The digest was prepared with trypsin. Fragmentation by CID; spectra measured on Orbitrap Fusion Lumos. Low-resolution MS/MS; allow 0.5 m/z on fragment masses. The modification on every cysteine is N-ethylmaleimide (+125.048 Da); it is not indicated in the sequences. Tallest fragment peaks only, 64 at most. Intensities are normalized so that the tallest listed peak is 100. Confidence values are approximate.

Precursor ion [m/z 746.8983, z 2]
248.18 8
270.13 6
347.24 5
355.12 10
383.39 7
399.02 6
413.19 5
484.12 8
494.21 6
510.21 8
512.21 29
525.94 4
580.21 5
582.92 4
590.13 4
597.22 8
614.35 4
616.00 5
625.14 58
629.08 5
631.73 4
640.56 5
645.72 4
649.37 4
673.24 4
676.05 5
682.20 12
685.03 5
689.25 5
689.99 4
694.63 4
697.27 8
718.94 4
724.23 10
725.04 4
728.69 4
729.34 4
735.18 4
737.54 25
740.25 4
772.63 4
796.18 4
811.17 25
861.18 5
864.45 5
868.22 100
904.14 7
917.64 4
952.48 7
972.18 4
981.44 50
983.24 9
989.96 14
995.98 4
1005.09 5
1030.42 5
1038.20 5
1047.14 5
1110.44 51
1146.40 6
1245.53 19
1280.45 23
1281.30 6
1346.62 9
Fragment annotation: 248.18 y2 | 270.13 b3 | 347.24 y3 | 355.12 a4 | 484.12 a5 | 494.21 b5-H2O | 510.21 y4 | 512.21 b5 | 597.22 a6 | 625.14 y5 or b6 | 682.20 b7 | 697.27 y13^2 | 737.54 precursor-H2O^2 | 740.25 y6 | 811.17 y7 | 868.22 y8 | 981.44 y9 | 983.24 b10 | 1110.44 y10 | 1146.40 b11 | 1245.53 b12 | 1280.45 y12 | 1281.30 y12 M+1 | 1346.62 b13
Call: VIGLELGADDYVTK
Assignment confidence: very strong, 99%
Modifications: none
Precursor mass error: -0.0 ppm
Matched intensity: 71%
Backbone bonds with an ion: 12 of 13
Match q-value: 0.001
Measured neutral mass: 1491.782 Da
Order taken from the database: none